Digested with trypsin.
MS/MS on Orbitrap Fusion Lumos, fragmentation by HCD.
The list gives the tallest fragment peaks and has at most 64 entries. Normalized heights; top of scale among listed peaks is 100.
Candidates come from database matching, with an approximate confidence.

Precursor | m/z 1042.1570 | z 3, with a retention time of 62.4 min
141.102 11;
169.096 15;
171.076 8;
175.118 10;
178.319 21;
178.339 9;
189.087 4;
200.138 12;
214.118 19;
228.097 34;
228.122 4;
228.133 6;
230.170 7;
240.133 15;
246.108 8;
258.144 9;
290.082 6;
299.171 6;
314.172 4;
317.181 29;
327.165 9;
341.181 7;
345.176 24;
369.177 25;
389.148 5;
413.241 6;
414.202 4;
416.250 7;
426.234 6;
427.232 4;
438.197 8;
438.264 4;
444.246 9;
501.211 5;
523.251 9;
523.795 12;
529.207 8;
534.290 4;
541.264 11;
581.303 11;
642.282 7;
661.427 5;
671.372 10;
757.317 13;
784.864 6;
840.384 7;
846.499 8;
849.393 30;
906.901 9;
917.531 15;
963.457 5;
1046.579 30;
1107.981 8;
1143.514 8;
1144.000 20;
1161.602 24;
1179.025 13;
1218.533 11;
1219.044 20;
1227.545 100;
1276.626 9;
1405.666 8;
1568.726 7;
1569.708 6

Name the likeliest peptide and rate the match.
{"STGVVNIPAAEC[Carbamidomethyl]LDEYEDDEAGQK[TMT6plex]ER": 0.99}

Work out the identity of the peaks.
y19++ 1227.545; b3-H2O+ 228.097; y7+ 1046.579; y12++ 849.393; a4+ 317.181; int PAAE 369.177; y8+ 1161.602; b4+ 345.176; y19-NH3++ 1219.044; int VN 214.118; int PAA 240.133; y6+ 917.531; int PA 169.096; y18++ 1179.025; int NI-CO 200.138; y7++ 523.795; b6-NH3+ 541.264; y8++ 581.303; y19-H2O++ 1218.533; int PA-CO 141.102; y1+ 175.118; b7+ 671.372; b4-H2O+ 327.165; b5+ 444.246; y9+ 1276.626; y13++ 906.901; int TGV 258.144; y17++ 1143.514; int PAAEC[Carbamidomethyl] 529.207; y10+ 1405.666; y5+ 846.499; b3+ 246.108; b2-H2O+ 171.076; y16++ 1107.981; y12-H2O++ 840.384; tag ion 230.170; y11+ 1568.726; a5+ 416.250; b5-H2O+ 426.234; y11++ 784.864; int EC[Carbamidomethyl] 290.082; int NI 228.133; y14++ 963.457; y3+ 661.427; int C[Carbamidomethyl]LD 389.148; b2+ 189.087